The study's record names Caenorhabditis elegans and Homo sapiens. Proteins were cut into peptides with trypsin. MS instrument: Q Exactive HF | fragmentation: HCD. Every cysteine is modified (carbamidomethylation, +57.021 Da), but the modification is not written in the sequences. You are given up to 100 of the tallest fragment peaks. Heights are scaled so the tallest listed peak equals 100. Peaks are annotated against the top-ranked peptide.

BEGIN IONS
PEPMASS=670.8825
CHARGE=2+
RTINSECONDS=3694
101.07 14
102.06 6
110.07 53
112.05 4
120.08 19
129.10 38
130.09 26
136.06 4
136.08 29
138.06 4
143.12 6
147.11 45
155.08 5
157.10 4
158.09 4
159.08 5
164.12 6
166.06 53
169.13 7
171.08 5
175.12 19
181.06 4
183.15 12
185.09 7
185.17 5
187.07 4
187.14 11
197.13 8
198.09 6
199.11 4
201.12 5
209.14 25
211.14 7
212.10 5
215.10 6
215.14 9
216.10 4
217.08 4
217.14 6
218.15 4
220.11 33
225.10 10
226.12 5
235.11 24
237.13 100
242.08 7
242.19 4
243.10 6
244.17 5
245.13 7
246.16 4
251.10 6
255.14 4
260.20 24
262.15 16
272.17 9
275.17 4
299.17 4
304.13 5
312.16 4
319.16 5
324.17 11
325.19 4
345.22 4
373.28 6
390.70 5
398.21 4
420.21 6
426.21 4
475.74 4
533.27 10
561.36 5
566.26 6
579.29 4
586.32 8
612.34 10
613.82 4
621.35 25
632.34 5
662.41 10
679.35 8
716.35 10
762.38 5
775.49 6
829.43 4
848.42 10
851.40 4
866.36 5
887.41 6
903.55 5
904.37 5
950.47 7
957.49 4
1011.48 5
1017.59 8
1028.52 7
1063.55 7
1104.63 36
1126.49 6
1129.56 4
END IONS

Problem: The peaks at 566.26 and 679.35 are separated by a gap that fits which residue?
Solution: The residue matching the gap of 113.09 is leucine or isoleucine (L/I), residue mass 113.08.

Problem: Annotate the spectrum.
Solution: 110.07: H immonium; 129.10: y1-H2O; 130.09: y1-NH3; 147.11: y1; 187.14: int IT-CO; 197.13: int IT-H2O; 209.14: a2; 215.14: int IT; 225.10: int HS; 237.13: b2; 242.19: y2-H2O; 260.20: y2; 324.17: b3; 373.28: y3; 390.70: b8(2+); 420.21: b4-H2O; 475.74: b10-H2O(2+); 561.36: y5; 566.26: b6; 612.34: y12-H2O(2+); 621.35: y12(2+); 662.41: y6; 679.35: b7; 762.38: b8-H2O; 775.49: y7; 903.55: y9; 950.47: b10-H2O; 1017.59: y10; 1063.55: b11-H2O; 1104.63: y11

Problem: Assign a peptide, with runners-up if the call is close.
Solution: VHSNGAITSTILK
Estimated probability: 99%
Other possibilities: none

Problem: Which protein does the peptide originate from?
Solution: Protein tfg-1 (tfg-1, Q9U1W1, Caenorhabditis elegans), residues 2 to 14.

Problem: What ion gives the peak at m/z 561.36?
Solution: m/z 561.36 = y5; the last 5 residues (STILK), charge 1+.

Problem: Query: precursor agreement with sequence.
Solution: The computed m/z is 670.8803; the error is therefore +3.3 ppm.